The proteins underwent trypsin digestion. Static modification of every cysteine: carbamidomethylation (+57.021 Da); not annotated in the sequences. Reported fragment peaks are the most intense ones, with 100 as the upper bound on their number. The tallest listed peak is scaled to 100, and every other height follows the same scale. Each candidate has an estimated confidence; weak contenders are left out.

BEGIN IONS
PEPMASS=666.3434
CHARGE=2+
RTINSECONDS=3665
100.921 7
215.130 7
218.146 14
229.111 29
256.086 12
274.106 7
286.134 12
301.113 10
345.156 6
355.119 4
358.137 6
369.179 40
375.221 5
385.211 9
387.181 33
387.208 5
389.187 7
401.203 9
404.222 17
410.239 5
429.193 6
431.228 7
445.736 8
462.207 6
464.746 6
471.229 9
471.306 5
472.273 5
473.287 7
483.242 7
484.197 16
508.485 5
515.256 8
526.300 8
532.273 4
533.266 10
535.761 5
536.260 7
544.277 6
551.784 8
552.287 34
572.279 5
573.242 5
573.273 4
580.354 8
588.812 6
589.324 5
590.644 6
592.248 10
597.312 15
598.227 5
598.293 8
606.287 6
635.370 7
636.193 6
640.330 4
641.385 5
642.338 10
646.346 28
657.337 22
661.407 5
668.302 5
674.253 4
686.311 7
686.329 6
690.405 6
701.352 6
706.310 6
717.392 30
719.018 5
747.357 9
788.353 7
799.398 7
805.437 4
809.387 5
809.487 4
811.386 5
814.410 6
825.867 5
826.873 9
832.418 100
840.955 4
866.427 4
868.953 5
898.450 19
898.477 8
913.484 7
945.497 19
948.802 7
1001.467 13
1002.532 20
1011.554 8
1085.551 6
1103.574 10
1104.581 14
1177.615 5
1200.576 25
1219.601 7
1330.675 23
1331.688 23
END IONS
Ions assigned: 218.15 -> y(2) +AK | 404.22 -> y(3) +W | 533.27 -> y(4) +E | 646.35 -> y(5) +I | 717.39 -> y(6) +A | 832.42 -> y(7) +D | 945.50 -> y(8) +I | 1002.53 -> y(9) +G | 1103.57 -> y(10) +T | 552.29 -> y(10) 2+ | 387.18 -> b(4) | 686.33 -> b(7) +IDA | 799.40 -> b(8) +I | 387.21 -> y(3)-NH3 | 515.26 -> y(4)-H2O | 814.41 -> y(7)-H2O | 464.75 -> y(8)-NH3 2+ | 1085.55 -> y(10)-H2O | 1200.58 -> y(11)-H2O | 369.18 -> b(4)-H2O | 657.34 -> p-H2O 2+ | 429.19 -> DAIE internal | 1104.58 -> y(10) isotope
Possible sequences:
1) LDTGIDAIEWAK - 40%
2) LDTGIDALEWAK - 40%
3) LDTGLDAIEWAK - 15%
Leucine and isoleucine cannot be told apart here.